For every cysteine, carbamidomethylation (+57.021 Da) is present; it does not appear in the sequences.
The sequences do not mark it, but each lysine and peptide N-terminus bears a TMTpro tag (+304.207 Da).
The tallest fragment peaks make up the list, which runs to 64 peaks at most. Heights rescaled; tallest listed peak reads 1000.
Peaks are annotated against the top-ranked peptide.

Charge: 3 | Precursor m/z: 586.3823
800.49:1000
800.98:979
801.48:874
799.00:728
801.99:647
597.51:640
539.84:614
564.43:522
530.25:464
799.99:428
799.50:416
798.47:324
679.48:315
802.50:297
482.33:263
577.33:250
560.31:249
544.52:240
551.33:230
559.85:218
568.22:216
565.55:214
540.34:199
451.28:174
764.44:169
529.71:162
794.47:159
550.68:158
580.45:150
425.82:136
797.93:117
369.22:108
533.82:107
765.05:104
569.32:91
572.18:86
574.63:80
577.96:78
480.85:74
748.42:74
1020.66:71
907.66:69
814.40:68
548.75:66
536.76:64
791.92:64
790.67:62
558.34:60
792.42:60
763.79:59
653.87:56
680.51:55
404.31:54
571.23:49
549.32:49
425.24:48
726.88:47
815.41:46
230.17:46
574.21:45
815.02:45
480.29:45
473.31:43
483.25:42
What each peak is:
597.51: b5^2
539.84: b4^2
564.43: y2
679.48: y3
482.33: b3^2
565.55: y2 13C
451.28: y1
794.47: y4
580.45: precursor-18^3
425.82: b2^2
369.22: b1^2
1020.66: y6
907.66: y5
653.87: b6^2
680.51: y3 13C
Proposed sequence: KLIDDLK [0.99]
Calculated monoisotopic mass: 1756.1280 Da
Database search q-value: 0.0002
Neutral mass: 1756.125 Da
Order not shown by the fragments: none

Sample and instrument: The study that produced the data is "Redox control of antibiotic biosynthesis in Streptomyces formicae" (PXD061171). The sample comes from Streptomyces formicae. Experimental condition: material: whole-cell biomass; medium: SFM agar; time: 5 days growth. Protease for the digest: trypsin. The measurements used Orbitrap Eclipse as the mass spectrometer and CID for fragmentation. Expect fragment mass errors of up to 0.5 m/z.